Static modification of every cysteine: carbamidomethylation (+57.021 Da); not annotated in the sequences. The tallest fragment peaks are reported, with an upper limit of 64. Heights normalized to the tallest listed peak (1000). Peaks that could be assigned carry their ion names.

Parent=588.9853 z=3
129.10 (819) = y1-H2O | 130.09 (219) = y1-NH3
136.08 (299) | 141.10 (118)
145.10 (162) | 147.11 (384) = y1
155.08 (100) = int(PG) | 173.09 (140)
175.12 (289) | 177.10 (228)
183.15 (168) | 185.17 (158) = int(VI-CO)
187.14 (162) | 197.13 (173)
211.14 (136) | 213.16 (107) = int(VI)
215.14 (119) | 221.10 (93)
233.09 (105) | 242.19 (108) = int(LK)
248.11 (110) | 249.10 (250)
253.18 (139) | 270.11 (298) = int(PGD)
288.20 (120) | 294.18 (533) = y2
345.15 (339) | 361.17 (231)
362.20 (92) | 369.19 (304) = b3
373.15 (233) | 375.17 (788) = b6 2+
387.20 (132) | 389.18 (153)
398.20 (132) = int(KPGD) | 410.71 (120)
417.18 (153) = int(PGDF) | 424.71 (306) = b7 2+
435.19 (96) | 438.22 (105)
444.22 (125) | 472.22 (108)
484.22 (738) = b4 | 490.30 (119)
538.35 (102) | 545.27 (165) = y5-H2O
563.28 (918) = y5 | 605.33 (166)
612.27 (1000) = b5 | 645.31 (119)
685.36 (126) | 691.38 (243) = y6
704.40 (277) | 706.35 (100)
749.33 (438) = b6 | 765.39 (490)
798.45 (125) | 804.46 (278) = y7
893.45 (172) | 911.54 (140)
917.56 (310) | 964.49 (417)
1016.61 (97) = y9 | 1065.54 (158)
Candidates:
* RPDN(deam)QHVILKPGDFK	95%
Mods: deamidation on N4; Error: +1.2 ppm; Explained intensity: 53%; Bonds covered: 10 of 14; From protein: Mucin-2 (MUC2, Q02817); Protein positions: 5109-5123; Taxon: Homo sapiens

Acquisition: Organism of origin: Homo sapiens. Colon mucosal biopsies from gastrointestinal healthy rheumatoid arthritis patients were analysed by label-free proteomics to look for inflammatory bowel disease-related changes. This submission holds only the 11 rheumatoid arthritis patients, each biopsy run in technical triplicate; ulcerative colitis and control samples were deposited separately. Conditions of this sample: material: colon mucosa biopsy; clinical group: rheumatoid arthritis, gastrointestinal healthy; method: label-free LC-MS/MS, Q Exactive Plus, positive DDA. Protease: trypsin. MS2 fragmentation method: HCD.